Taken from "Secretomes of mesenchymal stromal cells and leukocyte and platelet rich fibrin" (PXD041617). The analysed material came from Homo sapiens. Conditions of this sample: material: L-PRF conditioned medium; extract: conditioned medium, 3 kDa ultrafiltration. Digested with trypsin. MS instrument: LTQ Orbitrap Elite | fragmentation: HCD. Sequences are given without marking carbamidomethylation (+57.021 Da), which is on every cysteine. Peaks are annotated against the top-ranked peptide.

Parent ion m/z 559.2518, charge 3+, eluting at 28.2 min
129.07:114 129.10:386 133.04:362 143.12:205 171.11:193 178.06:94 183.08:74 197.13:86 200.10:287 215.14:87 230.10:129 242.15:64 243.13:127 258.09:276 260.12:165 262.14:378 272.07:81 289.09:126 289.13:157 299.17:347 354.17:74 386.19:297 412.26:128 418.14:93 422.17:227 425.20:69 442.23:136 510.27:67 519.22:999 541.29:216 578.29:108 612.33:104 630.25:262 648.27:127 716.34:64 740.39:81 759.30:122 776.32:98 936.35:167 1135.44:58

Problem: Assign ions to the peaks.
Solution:
Imm-C(cam): 133.04
a2: 143.12
b2: 171.11
internal-AQ: 200.10
internal-LE-CO: 215.14
internal-PC-CO: 230.10
internal-QL: 242.15
internal-LE: 243.13
internal-PC: 258.09
y4++: 260.12
y2: 262.14
internal-QC: 289.09
internal-CK: 289.13
b3: 299.17
internal-PCK: 386.19
b4: 412.26
internal-CQE: 418.14
y3: 422.17
internal-AQLE: 442.23
y4: 519.22
b5: 541.29
b6: 612.33
y5-H2O: 630.25
y5: 648.27
b7: 740.39
y6-NH3: 759.30
y6: 776.32
y7: 936.35
y9: 1135.44

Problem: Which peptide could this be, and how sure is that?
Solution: VAQLEAQCQEPCKD
Conf.: 99%

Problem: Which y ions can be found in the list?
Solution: y2, y3, y4, y5, y6, y7 and y9.

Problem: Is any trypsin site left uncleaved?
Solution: Missed cleavage count: 1; located after K13.